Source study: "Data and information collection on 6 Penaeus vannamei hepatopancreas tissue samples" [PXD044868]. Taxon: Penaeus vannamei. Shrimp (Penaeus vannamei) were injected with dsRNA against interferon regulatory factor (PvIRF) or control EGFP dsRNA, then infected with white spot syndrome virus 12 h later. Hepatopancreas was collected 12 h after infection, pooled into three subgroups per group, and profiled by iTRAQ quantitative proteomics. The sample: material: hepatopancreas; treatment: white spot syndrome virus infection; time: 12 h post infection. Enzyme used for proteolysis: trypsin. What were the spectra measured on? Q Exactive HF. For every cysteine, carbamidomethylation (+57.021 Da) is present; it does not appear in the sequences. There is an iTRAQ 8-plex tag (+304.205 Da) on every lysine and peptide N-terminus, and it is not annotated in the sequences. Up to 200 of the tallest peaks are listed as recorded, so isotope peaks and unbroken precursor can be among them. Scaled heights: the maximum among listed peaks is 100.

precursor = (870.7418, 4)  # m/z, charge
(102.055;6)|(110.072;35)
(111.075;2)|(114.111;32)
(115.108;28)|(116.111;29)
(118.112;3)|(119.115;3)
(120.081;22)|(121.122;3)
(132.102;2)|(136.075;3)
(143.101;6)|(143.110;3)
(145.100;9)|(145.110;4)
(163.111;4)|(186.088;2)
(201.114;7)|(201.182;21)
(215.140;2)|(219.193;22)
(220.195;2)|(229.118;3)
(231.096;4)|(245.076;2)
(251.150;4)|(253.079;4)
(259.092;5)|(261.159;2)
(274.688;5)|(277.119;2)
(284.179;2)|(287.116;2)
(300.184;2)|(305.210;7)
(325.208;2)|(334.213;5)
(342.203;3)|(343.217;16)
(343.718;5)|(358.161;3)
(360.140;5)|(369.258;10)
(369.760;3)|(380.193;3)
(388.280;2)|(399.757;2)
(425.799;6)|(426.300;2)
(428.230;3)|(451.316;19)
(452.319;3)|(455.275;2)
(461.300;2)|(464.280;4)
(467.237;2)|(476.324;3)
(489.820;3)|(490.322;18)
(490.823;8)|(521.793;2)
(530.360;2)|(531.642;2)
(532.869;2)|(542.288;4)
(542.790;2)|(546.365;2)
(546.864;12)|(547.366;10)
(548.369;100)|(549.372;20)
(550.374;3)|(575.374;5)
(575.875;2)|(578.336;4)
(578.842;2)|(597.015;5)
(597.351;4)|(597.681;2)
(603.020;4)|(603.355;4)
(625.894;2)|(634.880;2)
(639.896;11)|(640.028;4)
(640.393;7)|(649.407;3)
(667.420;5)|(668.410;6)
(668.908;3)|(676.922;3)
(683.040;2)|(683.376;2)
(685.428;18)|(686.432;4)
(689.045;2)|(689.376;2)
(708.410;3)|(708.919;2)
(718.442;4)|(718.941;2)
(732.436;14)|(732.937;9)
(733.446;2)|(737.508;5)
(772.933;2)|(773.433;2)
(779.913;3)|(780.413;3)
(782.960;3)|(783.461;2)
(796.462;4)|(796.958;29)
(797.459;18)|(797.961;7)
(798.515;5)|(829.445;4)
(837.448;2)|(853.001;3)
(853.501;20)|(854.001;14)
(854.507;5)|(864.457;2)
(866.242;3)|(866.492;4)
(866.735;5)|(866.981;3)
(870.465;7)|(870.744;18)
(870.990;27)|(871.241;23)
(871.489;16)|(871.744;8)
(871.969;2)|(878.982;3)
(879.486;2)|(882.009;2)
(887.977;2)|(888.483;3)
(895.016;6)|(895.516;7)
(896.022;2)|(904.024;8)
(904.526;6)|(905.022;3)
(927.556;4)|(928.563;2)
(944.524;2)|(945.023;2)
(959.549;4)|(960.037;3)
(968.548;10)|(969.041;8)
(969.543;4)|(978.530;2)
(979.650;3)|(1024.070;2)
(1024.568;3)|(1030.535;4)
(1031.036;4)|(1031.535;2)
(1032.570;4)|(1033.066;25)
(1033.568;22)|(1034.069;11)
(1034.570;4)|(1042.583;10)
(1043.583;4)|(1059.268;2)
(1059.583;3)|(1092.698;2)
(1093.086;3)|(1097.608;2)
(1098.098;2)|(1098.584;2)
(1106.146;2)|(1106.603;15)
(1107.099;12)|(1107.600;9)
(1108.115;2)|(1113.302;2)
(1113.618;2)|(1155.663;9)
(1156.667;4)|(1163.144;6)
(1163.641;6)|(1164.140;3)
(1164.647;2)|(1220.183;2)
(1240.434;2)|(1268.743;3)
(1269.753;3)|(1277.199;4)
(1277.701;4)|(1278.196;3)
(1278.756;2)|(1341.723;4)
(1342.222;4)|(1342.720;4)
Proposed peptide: KLEIGEGQELTEEFLLDEIHPK [99%]
Modified residues: only the fixed ones
Formula: C136[13C]21H255N36[15N]3O48
Calculated monoisotopic mass: 3478.9327 Da
Precursor mass error: +1.5 ppm
Intensity explained: 78%
From protein: Twinfilin (C7M84_013451, A0A3R7M6G1)
Position in protein: 266-287
Precursor neutral mass: 3478.938 Da
Fragment assignments: y1 +K at 451.316; y2 +P at 548.369; y2^2 at 274.688; y3 +H at 685.428; y3^2 at 343.217; y4 +I at 798.515; y4^2 at 399.757; y5 +E at 927.556; y5^2 at 464.280; y6 +D at 1042.583; y6^2 at 521.793; y7 +L at 1155.663; y7^2 at 578.336; y8 +L at 1268.743; y8^2 at 634.880; y9^2 +F at 708.410; y10^2 +E at 772.933; y11^2 +E at 837.448; y12^2 +T at 887.977; y13^2 +L at 944.524; b1 +K at 737.508; b1^2 at 369.258; b2^2 +L at 425.799; b3 +E at 979.650; b3^2 at 490.322; b4^2 +I at 546.864; b5^2 +G at 575.374; b6^2 +E at 639.896; b7^2 +G at 668.410; b8^2 +Q at 732.436; b9^2 +E at 796.958; b10^2 +L at 853.501; b11^2 +T at 904.024; b12^2 +E at 968.548; b13^2 +E at 1033.066; b14^2 +F at 1106.603; b15^2 +L at 1163.144; b17^2 +LD at 1277.199; b18^2 +E at 1341.723; y2-H2O at 530.360; y3-H2O at 667.420; y5-H2O^2 at 455.275; y12-H2O^2 at 878.982; b11-H2O^2 at 895.016; b12-H2O^2 at 959.549; b12-NH3^2 at 960.037; b13-H2O^2 at 1024.070; b14-H2O^2 at 1097.608; precursor-H2O^4 at 866.242; precursor-NH3^4 at 866.492; precursor^4 at 870.744; internal GQ at 186.088; internal LT at 215.140; internal LD at 229.118; internal TE at 231.096; internal DE at 245.076; internal IH at 251.150; internal EE at 259.092; internal FL at 261.159; internal EF at 277.119; internal LLD at 342.203; internal LDE at 358.161; internal TEE at 360.140; internal EIH at 380.193; immonium E at 102.055; immonium H at 110.072; cleaved tag at 305.210; reporter at 114.111; reporter at 115.108; reporter at 116.111; reporter at 118.112; reporter at 119.115; reporter at 121.122; immonium H iso1 at 111.075; y3^2 iso1 at 343.718; b1^2 iso1 at 369.760; b2^2 iso1 at 426.300; y1 iso1 at 452.319; b3^2 iso1 at 490.823; b4^2 iso1 at 547.366; y2 iso1 at 549.372; y2 iso2 at 550.374; b5^2 iso1 at 575.875; y7^2 iso1 at 578.842; b6^2 iso1 at 640.393; b7^2 iso1 at 668.908; y3 iso1 at 686.432; b8^2 iso1 at 732.937; y10^2 iso1 at 773.433; b9^2 iso1 at 797.459; b9^2 iso2 at 797.961; b10^2 iso1 at 854.001; b10^2 iso2 at 854.507; precursor-NH3^4 iso1 at 866.735; precursor-NH3^4 iso2 at 866.981; precursor^4 iso1 at 870.990; precursor^4 iso2 at 871.241; precursor^4 iso3 at 871.489; y12-H2O^2 iso1 at 879.486; y12^2 iso1 at 888.483; b11-H2O^2 iso1 at 895.516; b11-H2O^2 iso2 at 896.022; b11^2 iso1 at 904.526; b11^2 iso2 at 905.022; y5 iso1 at 928.563; y13^2 iso1 at 945.023; b12^2 iso1 at 969.041; b12^2 iso2 at 969.543; b13-H2O^2 iso1 at 1024.568; b13^2 iso1 at 1033.568; b13^2 iso2 at 1034.069; b13^2 iso3 at 1034.570; y6 iso1 at 1043.583; b14^2 iso1 at 1107.099; b14^2 iso2 at 1107.600; y7 iso1 at 1156.667; b15^2 iso1 at 1163.641; b15^2 iso2 at 1164.140; b15^2 iso3 at 1164.647; y8 iso1 at 1269.753; b17^2 iso1 at 1277.701; b17^2 iso2 at 1278.196; b18^2 iso1 at 1342.222; b18^2 iso2 at 1342.720